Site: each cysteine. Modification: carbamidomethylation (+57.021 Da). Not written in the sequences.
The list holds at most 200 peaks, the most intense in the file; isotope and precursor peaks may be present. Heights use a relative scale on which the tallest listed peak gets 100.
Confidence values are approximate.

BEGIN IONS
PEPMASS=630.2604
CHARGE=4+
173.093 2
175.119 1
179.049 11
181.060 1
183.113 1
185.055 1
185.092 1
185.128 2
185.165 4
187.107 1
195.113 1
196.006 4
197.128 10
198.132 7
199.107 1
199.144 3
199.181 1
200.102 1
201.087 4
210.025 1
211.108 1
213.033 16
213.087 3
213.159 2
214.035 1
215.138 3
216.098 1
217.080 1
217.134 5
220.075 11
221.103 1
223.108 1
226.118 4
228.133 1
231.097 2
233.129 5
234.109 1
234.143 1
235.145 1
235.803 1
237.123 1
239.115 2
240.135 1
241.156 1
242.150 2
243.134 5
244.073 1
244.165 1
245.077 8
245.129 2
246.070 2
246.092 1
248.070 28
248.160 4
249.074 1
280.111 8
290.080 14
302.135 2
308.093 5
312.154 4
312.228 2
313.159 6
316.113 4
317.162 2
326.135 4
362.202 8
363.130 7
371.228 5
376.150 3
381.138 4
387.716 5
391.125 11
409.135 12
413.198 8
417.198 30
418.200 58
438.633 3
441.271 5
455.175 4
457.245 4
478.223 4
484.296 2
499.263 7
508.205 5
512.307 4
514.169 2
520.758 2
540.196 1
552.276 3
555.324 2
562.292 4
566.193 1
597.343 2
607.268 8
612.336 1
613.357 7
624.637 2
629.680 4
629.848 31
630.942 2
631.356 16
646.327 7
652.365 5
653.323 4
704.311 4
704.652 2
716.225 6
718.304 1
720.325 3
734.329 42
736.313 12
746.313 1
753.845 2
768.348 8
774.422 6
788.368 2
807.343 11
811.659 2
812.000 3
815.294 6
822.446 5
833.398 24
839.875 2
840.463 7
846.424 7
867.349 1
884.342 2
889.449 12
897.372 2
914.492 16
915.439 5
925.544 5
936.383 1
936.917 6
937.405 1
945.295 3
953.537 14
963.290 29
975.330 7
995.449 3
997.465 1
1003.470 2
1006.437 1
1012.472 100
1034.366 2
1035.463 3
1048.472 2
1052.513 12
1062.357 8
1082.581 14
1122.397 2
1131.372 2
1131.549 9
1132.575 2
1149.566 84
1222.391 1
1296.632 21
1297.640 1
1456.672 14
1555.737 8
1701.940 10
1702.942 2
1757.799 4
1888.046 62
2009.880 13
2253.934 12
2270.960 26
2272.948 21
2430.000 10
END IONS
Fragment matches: 248.160 is y(2) +TK | 362.202 is y(3) +N | 499.263 is y(4) +H | 646.327 is y(5) +F | 774.422 is y(6) +K | 387.716 is y(6)++ | 889.449 is y(7) +D | 1052.513 is y(8) +Y | 1149.566 is y(9) +P | 1296.632 is y(10) +F | 1456.672 is y(11) +C | 1555.737 is y(12) +V | 1757.799 is y(14) +SD | 936.917 is y(15)++ +D | 2009.880 is y(16) +H | 704.311 is y(17)+++ +T | 2270.960 is y(18) +C | 248.070 is b(2) +SC | 963.290 is b(8) | 1062.357 is b(9) +V | 1222.391 is b(10) +C | 815.294 is b(13)++ +FPY | 173.093 is y(3)-NH3++ | 1131.549 is y(9)-H2O | 720.325 is y(11)-NH3++ | 2253.934 is y(18)-NH3 | 945.295 is b(8)-H2O | 220.075 is a(2) | 1034.366 is a(9) | 302.135 is int. SDV | 376.150 is int. PYD | 514.169 is int. CTHD | 788.368 is int. PYDKFH | 249.074 is b(2) iso1 | 704.652 is y(17)+++ iso1 | 1297.640 is y(10) iso1
Best hit: SCCTHDSDVCFPYDKFHNTK
Confidence: 99%
Other possibilities: none close
Modified residues: only the fixed ones | Calculated mass: 2517.0148 Da | Mass error: -0.9 ppm | Intensity explained: 30% | Neutral mass: 2517.012 Da | Residues whose order the peaks leave open: S1-C2, S7-D8, T19-K20

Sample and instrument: organism=Nematostella vectensis. Protein cleavage by trypsin. The experiment used Q Exactive as its mass spectrometer. These are deconvoluted peaks, so an ion of higher charge, the precursor included, can appear at its 1+ m/z.